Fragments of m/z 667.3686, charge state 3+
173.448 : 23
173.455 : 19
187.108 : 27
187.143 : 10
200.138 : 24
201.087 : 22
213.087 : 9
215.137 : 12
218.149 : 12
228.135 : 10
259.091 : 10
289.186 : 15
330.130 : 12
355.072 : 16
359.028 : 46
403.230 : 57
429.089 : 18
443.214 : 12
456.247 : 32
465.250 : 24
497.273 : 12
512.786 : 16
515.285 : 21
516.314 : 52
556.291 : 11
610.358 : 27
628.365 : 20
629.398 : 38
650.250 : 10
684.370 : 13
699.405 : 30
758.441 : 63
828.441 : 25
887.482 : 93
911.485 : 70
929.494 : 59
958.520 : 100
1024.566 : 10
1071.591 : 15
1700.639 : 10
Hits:
1. NIK[Carboxymethyl]TIAETLAEELINAAK, probability 75%
Precursor neutral mass: 1999.084 Da
Assigned peaks:
| m/z | ion |
|---|---|
| 958.52 | y9 |
| 887.48 | y8 |
| 911.49 | b8-H2O |
| 758.44 | y7 |
| 929.49 | b8 |
| 403.23 | y4 |
| 516.31 | y5 |
| 629.40 | y6 |
| 456.25 | b8-H2O++ |
| 699.41 | b6 |
| 610.36 | b5-H2O |
| 828.44 | b7 |
| 465.25 | b8++ |
| 200.14 | a2 |
| 201.09 | internal-AE |
| 515.29 | b4 |
| 628.37 | b5 |
| 512.79 | b9-H2O++ |
| 289.19 | y3 |
| 218.15 | y2 |
| 443.21 | internal-LAEE |
| 497.27 | b4-H2O |
| 330.13 | internal-AEE |
| 215.14 | internal-TI |
| 259.09 | internal-EE |
| 228.14 | b2 |
| 1024.57 | b9-H2O |
| 187.14 | internal-TI-CO |

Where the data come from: The specimen is from Saccharomyces cerevisiae. Sample conditions: strain: BY4741; material: cell lysate; genotype: Asc1-3xFLAG tagged; treatment: heat shock 42°C; time: 1 h; medium: YPD; extract: anti-FLAG immunoprecipitation. The proteins had been digested by trypsin. The mass spectrometer was Orbitrap Fusion.